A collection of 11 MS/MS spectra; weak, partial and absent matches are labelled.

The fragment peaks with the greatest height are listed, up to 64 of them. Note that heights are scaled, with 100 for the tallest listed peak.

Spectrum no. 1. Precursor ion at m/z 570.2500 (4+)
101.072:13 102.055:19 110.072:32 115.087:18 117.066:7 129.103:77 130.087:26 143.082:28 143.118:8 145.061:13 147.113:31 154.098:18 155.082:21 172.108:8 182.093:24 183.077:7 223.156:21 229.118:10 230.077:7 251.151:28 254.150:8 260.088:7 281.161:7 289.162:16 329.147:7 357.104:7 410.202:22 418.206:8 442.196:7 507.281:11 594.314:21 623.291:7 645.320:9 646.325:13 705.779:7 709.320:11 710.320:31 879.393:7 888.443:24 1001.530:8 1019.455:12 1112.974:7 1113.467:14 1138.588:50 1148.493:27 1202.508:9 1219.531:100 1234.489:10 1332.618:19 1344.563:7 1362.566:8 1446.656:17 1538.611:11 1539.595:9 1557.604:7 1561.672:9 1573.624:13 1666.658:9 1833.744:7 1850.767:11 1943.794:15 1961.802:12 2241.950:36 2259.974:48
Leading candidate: QAVEMKNDKSEEEQSSSSVK with a calcium ion in place of two protons (+37.947 Da) (unlocalised) (confidence 40%)
Observed mass: 2276.971 Da
Peak labels: {"y1": 147.113, "y5": 507.281, "y6": 594.314, "y11": 1234.489, "y12": 1362.566, "y16": 1850.767, "y1-H2O": 129.103, "y1-NH3": 130.087, "y12-H2O": 1344.563, "y14-H2O": 1573.624, "y16-NH3": 1833.744, "y17-H2O": 1961.802, "b2-H2O": 182.093, "b2-NH3": 183.077, "b3-H2O": 281.161, "b4-H2O": 410.202, "b12-NH3 2+": 705.779, "b13-H2O": 1538.611, "b13-NH3": 1539.595, "b14-H2O": 1666.658, "a1": 101.072, "a2": 172.108, "imm(E)": 102.055}

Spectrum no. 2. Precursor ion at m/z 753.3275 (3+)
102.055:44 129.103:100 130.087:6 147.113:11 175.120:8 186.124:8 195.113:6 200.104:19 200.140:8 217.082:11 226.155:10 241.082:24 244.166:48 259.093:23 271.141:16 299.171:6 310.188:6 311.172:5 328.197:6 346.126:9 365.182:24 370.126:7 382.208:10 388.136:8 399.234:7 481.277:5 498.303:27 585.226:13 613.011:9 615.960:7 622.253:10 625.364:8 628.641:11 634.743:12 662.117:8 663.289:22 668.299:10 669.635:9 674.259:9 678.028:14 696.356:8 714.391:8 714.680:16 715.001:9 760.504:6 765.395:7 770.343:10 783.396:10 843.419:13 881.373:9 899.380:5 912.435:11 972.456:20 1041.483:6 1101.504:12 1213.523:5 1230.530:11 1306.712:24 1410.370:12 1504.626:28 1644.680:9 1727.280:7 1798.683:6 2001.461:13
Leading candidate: KAQAVSEEEEEEEGKSSS[+79.9663]PK (confidence 65%); alternatively KAQAVSEEEEEEEGKS[+79.9663]SSPK (confidence 20%); alternatively KAQAVSEEEEEEEGKSS[+79.9663]SPK (confidence 15%)
The site of the modification is ambiguous.
Observed mass: 2256.961 Da
Peak labels, assuming the first: {"y1": 147.113, "y2": 244.166, "y5": 585.226, "y7": 770.343, "y8": 899.380, "b2": 200.140, "b3": 328.197, "b4": 399.234, "b5": 498.303, "b8": 843.419, "b9": 972.456, "b10": 1101.504, "y1-H2O": 129.103, "y1-NH3": 130.087, "y2-H2O": 226.155, "y8-H2O": 881.373, "b3-H2O": 310.188, "b3-NH3": 311.172, "b4-NH3": 382.208, "b5-NH3": 481.277, "b11-NH3": 1213.523, "int(AQA)": 271.141, "int(QAV)": 299.171, "int(SEE)": 346.126, "int(EEE-H2O)": 370.126, "int(EEE)": 388.136, "imm(E)": 102.055}

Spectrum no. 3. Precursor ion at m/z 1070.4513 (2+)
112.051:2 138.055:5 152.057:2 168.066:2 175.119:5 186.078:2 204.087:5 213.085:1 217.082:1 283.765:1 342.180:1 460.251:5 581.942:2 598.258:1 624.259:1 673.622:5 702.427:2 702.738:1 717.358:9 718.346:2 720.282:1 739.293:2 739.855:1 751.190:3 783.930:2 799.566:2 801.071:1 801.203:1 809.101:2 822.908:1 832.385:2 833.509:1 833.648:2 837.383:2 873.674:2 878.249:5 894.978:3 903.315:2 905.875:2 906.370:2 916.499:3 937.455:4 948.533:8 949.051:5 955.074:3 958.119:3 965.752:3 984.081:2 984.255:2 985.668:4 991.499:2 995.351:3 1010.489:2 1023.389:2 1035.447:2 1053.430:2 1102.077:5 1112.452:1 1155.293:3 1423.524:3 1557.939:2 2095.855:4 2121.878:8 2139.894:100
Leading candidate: LSEGSQPAEEEEDQETPSR and a sodium ion in place of a proton (+21.982 Da), position not fixed by the fragments (confidence 40%)
Observed mass: 2138.888 Da
Peak labels: {"y1": 175.119, "y4": 460.251, "y6": 717.358, "y7": 832.385, "y9": 1112.452, "y16 2+": 905.875, "y3-NH3": 342.180, "parent": 2139.894, "y16 2+ 13C": 906.370}

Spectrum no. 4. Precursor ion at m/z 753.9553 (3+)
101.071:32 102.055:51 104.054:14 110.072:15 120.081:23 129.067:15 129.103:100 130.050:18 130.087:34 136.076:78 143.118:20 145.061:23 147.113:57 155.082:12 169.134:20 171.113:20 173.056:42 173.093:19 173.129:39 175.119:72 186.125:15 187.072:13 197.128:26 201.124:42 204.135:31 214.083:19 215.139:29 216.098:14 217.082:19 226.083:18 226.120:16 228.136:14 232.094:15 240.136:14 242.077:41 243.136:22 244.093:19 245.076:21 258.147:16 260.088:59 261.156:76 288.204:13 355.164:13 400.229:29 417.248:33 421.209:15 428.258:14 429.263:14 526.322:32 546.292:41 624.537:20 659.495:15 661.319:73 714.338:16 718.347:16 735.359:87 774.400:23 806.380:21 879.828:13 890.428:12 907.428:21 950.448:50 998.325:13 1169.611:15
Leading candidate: DGSLEDDEDEEDDLDEGVGGK, carrying a sodium ion in place of a proton (+21.982 Da) at an undetermined site (confidence 90%)
Observed mass: 2258.844 Da
Peak labels: {"y1": 147.113, "y2": 204.135, "y3": 261.156, "y5": 417.248, "y6": 546.292, "y7": 661.319, "y8": 774.400, "y16 2+": 879.828, "b2": 173.056, "b3": 260.088, "b9": 998.325, "y1-H2O": 129.103, "y1-NH3": 130.087, "y2-H2O": 186.125, "b3-H2O": 242.077, "b4-H2O": 355.164, "a2": 145.061, "a3": 232.094, "int(GSL-H2O)": 240.136, "int(GSL)": 258.147, "imm(E)": 102.055}

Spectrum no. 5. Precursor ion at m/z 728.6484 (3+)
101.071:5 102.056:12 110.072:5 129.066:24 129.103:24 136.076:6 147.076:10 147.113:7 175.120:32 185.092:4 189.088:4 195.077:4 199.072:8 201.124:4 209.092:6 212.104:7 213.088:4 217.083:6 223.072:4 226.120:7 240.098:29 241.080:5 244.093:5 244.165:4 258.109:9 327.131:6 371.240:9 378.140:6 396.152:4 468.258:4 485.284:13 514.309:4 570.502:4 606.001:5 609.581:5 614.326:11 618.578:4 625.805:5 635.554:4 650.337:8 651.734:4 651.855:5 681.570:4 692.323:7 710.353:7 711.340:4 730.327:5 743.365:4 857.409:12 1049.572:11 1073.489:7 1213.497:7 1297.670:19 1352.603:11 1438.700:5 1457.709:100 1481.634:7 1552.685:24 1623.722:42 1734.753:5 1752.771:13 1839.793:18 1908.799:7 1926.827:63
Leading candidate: EQSSEAAETGVSENEENPVR and a sodium ion in place of a proton (+21.982 Da), position not fixed by the fragments (confidence 90%)
Observed mass: 2182.923 Da
Peak labels: {"y1": 175.120, "y3": 371.240, "y4": 485.284, "y5": 614.326, "y6": 743.365, "y7": 857.409, "y9": 1073.489, "y13": 1481.634, "y14": 1552.685, "y15": 1623.722, "y16": 1752.771, "y17": 1839.793, "y18": 1926.827, "b2": 258.109, "y4-NH3": 468.258, "y16-H2O": 1734.753, "y18-H2O": 1908.799, "b2-H2O": 240.098, "b2-NH3": 241.080, "b3-H2O": 327.131, "a1": 102.056, "int(SE-CO)": 189.088, "int(SE-H2O)": 199.072, "int(NP)": 212.104, "int(SE)": 217.083, "int(EN)": 244.093, "imm(Q)": 101.071}

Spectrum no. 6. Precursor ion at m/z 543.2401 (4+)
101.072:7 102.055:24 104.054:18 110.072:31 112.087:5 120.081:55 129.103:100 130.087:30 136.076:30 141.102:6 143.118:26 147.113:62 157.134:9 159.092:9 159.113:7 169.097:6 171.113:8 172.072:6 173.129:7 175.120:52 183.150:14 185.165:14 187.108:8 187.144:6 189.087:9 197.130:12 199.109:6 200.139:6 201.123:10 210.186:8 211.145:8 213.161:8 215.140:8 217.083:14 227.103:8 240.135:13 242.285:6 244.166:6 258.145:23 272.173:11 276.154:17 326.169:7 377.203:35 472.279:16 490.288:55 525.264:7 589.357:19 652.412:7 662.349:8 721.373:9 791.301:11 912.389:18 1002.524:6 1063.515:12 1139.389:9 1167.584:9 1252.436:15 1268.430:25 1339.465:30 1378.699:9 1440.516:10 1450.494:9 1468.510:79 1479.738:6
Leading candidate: SEAPETPMEEEAELVLTEK plus a calcium ion in place of two protons (+37.947 Da), site not determined (confidence 90%)
Observed mass: 2168.931 Da
Peak labels: {"y1": 147.113, "y2": 276.154, "y3": 377.203, "y4": 490.288, "y5": 589.357, "b2": 217.083, "b10": 1139.389, "b11": 1268.430, "b12": 1339.465, "b13": 1468.510, "y1-H2O": 129.103, "y1-NH3": 130.087, "y2-H2O": 258.145, "y4-H2O": 472.279, "b13-H2O": 1450.494, "a2": 189.087, "a13": 1440.516, "int(AP-CO)": 141.102, "int(AP)": 169.097, "int(TP-CO)": 171.113, "int(LV-CO)": 185.165, "int(LT-CO)": 187.144, "int(LT-H2O)": 197.130, "int(TP)": 199.109, "int(LV)": 213.161, "int(LT)": 215.140, "imm(E)": 102.055, "imm(M)": 104.054}

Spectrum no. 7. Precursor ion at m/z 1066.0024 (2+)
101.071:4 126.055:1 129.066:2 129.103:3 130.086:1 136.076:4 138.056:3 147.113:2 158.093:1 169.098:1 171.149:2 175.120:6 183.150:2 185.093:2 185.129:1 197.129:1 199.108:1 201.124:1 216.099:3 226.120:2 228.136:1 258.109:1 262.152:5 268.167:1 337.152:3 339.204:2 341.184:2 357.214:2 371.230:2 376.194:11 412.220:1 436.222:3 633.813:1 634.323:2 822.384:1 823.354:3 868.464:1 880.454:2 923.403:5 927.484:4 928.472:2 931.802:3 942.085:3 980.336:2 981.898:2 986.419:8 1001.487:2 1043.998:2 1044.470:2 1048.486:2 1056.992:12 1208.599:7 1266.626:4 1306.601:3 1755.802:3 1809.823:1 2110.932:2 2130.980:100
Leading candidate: ELQSQISDTSVVLSMDNSR + a sodium ion in place of a proton (+21.982 Da) (site open) (confidence 40%)
Observed mass: 2129.990 Da
Peak labels: {"y1": 175.120, "y2": 262.152, "y3": 376.194, "y7": 822.384, "y11": 1208.599, "y18 2+": 1001.487, "b8": 923.403, "b16": 1755.802, "y1-NH3": 158.093, "parent-H2O 2+": 1056.992, "imm(Q)": 101.071}

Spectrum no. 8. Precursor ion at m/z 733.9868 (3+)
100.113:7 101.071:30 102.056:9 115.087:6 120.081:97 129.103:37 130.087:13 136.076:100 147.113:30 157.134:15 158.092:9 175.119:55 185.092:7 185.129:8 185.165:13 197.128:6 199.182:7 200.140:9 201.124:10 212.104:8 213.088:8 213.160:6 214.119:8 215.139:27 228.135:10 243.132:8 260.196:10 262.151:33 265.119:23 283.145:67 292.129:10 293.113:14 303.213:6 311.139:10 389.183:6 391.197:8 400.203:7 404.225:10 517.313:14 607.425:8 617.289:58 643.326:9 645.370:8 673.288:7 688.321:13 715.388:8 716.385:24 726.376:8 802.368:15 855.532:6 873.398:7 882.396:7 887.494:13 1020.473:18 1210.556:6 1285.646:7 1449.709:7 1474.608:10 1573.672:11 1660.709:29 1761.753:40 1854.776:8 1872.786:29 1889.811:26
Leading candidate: FYQTSVESTDFANAPEESR with a sodium ion in place of a proton (+21.982 Da); the site is not settled (confidence 90%)
Observed mass: 2198.939 Da
Peak labels: {"y1": 175.119, "y2": 262.151, "y3": 391.197, "y5": 617.289, "y6": 688.321, "y7": 802.368, "y8": 873.398, "y9": 1020.473, "y12 2+": 673.288, "y13": 1474.608, "y14": 1573.672, "y15": 1660.709, "y16": 1761.753, "y17": 1889.811, "b2": 311.139, "y1-NH3": 158.092, "y17-NH3": 1872.786, "a2": 283.145, "int(YQ)": 292.129, "imm(Q)": 101.071, "imm(E)": 102.056, "imm(F)": 120.081, "imm(Y)": 136.076}

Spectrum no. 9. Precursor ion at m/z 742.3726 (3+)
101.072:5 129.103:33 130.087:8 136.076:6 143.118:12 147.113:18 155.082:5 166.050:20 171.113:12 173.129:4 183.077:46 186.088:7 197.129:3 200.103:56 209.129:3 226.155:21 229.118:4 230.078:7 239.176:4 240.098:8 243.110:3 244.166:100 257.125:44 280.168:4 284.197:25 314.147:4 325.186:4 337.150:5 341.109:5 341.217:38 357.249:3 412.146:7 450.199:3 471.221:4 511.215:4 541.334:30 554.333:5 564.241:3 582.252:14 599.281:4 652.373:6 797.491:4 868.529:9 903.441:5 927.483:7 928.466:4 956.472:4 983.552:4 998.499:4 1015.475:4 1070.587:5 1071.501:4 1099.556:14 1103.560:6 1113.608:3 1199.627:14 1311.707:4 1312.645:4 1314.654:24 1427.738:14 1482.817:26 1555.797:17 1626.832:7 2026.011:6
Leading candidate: no peptide assigned
Observed mass: 2224.096 Da

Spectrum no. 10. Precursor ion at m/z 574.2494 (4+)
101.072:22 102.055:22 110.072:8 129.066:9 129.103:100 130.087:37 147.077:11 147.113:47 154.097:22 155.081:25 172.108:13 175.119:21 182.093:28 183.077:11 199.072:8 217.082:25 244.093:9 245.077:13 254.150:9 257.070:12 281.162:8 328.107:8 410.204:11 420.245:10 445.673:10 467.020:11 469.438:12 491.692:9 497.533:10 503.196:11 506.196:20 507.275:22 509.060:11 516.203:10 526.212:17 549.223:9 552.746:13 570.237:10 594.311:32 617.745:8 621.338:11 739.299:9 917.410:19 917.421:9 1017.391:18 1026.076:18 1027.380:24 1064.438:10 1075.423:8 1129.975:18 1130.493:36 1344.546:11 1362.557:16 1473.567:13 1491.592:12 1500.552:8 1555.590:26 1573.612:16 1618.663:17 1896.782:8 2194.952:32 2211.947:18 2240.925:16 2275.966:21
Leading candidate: QAVEM[+15.9949]KNDKSEEEQSSSSVK and a calcium ion in place of two protons (+37.947 Da), position not fixed by the fragments (confidence 40%)
Observed mass: 2292.968 Da
Peak labels: {"y1": 147.113, "y4": 420.245, "y5": 507.275, "y6": 594.311, "y11 2+": 617.745, "y12": 1362.557, "y13 2+": 739.299, "y1-H2O": 129.103, "y1-NH3": 130.087, "y12-H2O": 1344.546, "y14-H2O": 1573.612, "b2-H2O": 182.093, "b2-NH3": 183.077, "b3-H2O": 281.162, "b4-H2O": 410.204, "b10-NH3": 1130.493, "b13-NH3": 1555.590, "a1": 101.072, "a2": 172.108, "imm(E)": 102.055}

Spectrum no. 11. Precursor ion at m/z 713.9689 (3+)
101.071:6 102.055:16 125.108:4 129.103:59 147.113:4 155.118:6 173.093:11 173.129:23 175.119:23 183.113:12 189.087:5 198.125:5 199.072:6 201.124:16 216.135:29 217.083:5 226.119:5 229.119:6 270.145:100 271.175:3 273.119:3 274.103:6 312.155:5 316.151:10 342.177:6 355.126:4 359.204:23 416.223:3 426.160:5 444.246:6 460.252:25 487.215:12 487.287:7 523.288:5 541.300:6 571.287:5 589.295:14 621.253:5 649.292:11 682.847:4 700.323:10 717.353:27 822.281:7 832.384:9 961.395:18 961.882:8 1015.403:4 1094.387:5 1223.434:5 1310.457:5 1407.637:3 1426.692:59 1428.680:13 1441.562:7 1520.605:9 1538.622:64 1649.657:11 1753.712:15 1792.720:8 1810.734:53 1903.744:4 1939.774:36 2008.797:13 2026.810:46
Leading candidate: LSEGSQPAEEEEDQETPSR with a sodium ion in place of a proton (+21.982 Da); the site is not settled (confidence 90%)
Observed mass: 2138.885 Da
Peak labels: {"y1": 175.119, "y3": 359.204, "y4": 460.252, "y5": 589.295, "y6": 717.353, "y7": 832.384, "y10 2+": 621.253, "y12": 1441.562, "y13": 1538.622, "y15": 1753.712, "y16": 1810.734, "y17": 1939.774, "y18": 2026.810, "b2": 201.124, "y3-NH3": 342.177, "y5-H2O": 571.287, "y6-NH3": 700.323, "y13-H2O": 1520.605, "y14-NH3": 1649.657, "y16-H2O": 1792.720, "y17-H2O 2+": 961.395, "y17-NH3 2+": 961.882, "y18-H2O": 2008.797, "b2-H2O": 183.113, "b3-H2O": 312.155, "a2": 173.129, "int(SE-CO)": 189.087, "int(QP-CO)": 198.125, "int(SE-H2O)": 199.072, "int(SE)": 217.083, "int(QP)": 226.119, "int(GSQ)": 273.119, "int(SEG)": 274.103, "imm(Q)": 101.071, "imm(E)": 102.055}

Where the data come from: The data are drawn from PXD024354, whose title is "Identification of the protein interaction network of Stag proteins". This one is from Homo sapiens. The study maps chromatin-bound STAG1 (SA1) interaction partners in HCT116 cells with and without acute auxin-induced RAD21 (cohesin) degradation. SA1 immunoprecipitations from untreated, auxin-treated, control siRNA and SA1 siRNA cells, plus IgG mock pulldowns, were compared by label-free quantification in three biological replicates. Proteins were cut into peptides with trypsin. Instrument of acquisition: Q Exactive. These are deconvoluted peaks, so an ion of higher charge, the precursor included, can appear at its 1+ m/z.